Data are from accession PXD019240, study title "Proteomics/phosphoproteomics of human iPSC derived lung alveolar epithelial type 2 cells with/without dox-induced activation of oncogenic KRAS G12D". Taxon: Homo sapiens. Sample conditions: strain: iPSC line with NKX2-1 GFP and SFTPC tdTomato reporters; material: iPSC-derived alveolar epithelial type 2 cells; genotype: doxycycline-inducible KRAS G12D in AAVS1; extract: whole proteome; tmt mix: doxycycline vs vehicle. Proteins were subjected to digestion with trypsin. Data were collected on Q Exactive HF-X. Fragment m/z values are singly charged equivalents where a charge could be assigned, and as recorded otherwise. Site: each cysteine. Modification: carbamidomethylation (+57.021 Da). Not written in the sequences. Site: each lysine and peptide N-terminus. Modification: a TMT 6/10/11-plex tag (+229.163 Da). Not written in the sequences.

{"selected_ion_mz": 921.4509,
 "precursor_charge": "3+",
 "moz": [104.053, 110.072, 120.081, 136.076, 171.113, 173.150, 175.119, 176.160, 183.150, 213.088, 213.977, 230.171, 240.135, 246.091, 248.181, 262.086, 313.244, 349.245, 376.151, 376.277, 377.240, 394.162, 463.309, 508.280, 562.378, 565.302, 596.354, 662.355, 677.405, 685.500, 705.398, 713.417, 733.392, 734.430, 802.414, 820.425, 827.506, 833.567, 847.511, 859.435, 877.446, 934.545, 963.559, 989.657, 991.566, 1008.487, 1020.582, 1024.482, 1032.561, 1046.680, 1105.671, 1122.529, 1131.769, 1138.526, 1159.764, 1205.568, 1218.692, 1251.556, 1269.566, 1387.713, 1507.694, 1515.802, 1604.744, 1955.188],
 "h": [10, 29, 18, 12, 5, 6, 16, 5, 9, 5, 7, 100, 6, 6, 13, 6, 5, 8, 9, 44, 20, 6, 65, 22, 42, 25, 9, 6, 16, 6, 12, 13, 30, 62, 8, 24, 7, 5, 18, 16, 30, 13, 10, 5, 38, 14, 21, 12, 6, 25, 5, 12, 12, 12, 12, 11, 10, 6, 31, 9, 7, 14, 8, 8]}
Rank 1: FMGPASGMNM[+15.9949]SGMGGLGSLGDVSK
Conf.: 0.70
Could also be: FMGPASGM[+15.9949]NMSGMGGLGSLGDVSK 0.30
These differ only in where the modification sits.
From protein: Homeobox protein Nkx-2.1 (NKX2-1, P43699)
Protein positions: 128-151
Protein's organism: Homo sapiens
Fragment matches (first sequence): 104.053 = Imm-M, 120.081 = Imm-F, 171.113 = GL internal, 230.171 = whole tag, 246.091 = MN internal, 262.086 = NM[+15.9949] internal, 349.245 = a1, 376.277 = y1, 377.240 = b1, 463.309 = y2, 508.280 = b2, 562.378 = y3, 565.302 = b3, 662.355 = b4, 677.405 = y4, 705.398 = a5, 733.392 = b5, 734.430 = y5, 802.414 = b6-18, 820.425 = b6, 847.511 = y6, 859.435 = b7-18, 877.446 = b7, 934.545 = y7, 991.566 = y8, 1008.487 = b8, 1122.529 = b9, 1205.568 = b10-64, 1218.692 = y11, 1251.556 = b10-18, 1269.566 = b10